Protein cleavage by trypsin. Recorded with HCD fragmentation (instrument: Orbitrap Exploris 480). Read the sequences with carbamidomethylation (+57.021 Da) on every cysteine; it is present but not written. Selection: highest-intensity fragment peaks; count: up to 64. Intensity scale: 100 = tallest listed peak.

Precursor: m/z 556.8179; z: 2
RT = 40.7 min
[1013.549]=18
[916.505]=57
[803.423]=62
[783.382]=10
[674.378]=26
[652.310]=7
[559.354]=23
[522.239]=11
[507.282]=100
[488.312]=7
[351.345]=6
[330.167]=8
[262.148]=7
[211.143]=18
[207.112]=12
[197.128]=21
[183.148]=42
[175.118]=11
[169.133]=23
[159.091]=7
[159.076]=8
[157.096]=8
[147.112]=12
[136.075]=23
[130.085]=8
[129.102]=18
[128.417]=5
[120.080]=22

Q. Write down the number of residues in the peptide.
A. Residue count: 10.

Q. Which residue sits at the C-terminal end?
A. R, that is, arginine.

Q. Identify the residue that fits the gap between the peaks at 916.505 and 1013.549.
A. The distance between the peaks is 97.044, which fits the residue mass of proline (P), 97.053.

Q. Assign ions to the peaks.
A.
y1 +R: 175.12
y2 +S: 262.15
y4 +LI: 488.31
y5 +A: 559.35
y6 +D: 674.38
y7 +E: 803.42
y8 +L: 916.51
y9 +P: 1013.55
y9++: 507.28
b2 +VP: 197.13
a2: 169.13
int. PL-CO: 183.15
int. PL: 211.14

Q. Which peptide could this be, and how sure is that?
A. VPLEDALISR - 99%

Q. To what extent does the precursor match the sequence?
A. The calculated m/z equals 556.8191; accordingly, the error equals -2.2 ppm.

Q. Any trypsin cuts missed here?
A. No missed cleavages.